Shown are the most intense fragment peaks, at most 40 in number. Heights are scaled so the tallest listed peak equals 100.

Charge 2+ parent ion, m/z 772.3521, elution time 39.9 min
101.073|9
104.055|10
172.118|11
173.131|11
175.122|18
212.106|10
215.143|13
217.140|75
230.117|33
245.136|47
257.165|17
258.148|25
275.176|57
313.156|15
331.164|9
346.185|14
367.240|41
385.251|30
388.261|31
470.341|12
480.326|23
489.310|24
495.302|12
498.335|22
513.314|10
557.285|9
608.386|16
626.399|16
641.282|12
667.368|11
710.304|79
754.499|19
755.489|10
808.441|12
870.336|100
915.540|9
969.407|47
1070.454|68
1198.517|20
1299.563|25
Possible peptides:
1. MLTQTVC[Carbamidomethyl]PYC[Carbamidomethyl]DR (99%)
Theoretical neutral mass: 1542.6629 Da
Precursor mass error: +17.3 ppm
Intensity explained: 59%
Backbone bonds with an ion: 7 of 11
From protein: Glutaredoxin (BTBSAS_140013, A0A1D2K7X3)
Species: Brochothrix thermosphacta
Assigned peaks:
101.073|9 = imm Q
104.055|10 = imm M
172.118|11 = unassigned
173.131|11 = unassigned
175.122|18 = y1
212.106|10 = internal-TQ-H2O
215.143|13 = internal-LT
217.140|75 = a2
230.117|33 = internal-TQ
245.136|47 = b2
257.165|17 = unassigned
258.148|25 = unassigned
275.176|57 = unassigned
313.156|15 = internal-TQT-H2O
331.164|9 = internal-TQT
346.185|14 = b3
367.240|41 = unassigned
385.251|30 = unassigned
388.261|31 = unassigned
470.341|12 = unassigned
480.326|23 = unassigned
489.310|24 = unassigned
495.302|12 = unassigned
498.335|22 = unassigned
513.314|10 = unassigned
557.285|9 = b5-H2O
608.386|16 = unassigned
626.399|16 = unassigned
641.282|12 = y10-H2O²⁺
667.368|11 = unassigned
710.304|79 = y5
754.499|19 = unassigned
755.489|10 = unassigned
808.441|12 = unassigned
870.336|100 = y6
915.540|9 = unassigned
969.407|47 = y7
1070.454|68 = y8
1198.517|20 = y9
1299.563|25 = y10

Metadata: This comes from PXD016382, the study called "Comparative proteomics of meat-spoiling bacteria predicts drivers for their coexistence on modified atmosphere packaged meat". For digestion, trypsin was used. Acquisition details: instrument Q Exactive HF-X, fragmentation HCD.